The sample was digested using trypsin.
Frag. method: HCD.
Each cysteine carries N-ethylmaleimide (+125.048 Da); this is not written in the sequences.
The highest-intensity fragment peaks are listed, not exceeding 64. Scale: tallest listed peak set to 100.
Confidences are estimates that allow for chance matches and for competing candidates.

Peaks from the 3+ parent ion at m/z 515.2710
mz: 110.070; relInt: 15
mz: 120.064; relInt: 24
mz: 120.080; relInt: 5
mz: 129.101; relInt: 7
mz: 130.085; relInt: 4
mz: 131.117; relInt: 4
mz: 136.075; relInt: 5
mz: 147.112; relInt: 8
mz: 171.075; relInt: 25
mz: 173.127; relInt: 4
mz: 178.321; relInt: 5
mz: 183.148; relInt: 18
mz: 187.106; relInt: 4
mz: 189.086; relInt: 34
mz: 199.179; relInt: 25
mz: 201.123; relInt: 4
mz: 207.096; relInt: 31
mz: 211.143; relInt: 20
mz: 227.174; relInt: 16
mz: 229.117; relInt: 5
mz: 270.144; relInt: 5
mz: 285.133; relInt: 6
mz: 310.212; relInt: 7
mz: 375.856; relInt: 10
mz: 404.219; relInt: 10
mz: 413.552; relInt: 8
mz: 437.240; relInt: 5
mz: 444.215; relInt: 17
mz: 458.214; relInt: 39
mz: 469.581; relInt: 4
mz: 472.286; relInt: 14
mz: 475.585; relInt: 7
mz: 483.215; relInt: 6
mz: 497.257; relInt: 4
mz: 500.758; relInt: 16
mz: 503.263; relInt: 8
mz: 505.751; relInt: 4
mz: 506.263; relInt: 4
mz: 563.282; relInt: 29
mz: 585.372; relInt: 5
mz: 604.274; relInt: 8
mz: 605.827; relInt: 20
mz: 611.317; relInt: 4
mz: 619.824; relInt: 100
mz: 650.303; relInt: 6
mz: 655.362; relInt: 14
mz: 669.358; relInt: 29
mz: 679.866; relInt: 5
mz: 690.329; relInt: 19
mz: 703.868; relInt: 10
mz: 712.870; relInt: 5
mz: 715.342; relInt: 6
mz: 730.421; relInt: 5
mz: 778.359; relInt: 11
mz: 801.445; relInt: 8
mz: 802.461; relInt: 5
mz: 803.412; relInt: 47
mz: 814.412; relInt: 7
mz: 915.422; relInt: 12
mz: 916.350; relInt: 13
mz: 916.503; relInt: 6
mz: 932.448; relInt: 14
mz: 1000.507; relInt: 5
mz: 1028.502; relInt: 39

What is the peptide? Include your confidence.
HFDHIQHLPLVST (very strong)

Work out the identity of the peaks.
110.070 [immonium H] | 120.064 [y1] | 120.080 [immonium F] | 183.148 [LP-CO internal] | 187.106 [VS internal] | 189.086 [y2-H2O] | 207.096 [y2] | 211.143 [LP internal] | 285.133 [b2] | 310.212 [PLV internal] | 458.214 [b7(2+)] | 469.581 [y12(3+)] | 505.751 [b8-H2O(2+)] | 563.282 [b9(2+)] | 611.317 [b10-NH3(2+)] | 619.824 [b10(2+)] | 650.303 [b5] | 669.358 [b11(2+)] | 703.868 [y12(2+)] | 712.870 [b12(2+)] | 778.359 [b6] | 915.422 [b7] | 1000.507 [a8] | 1028.502 [b8]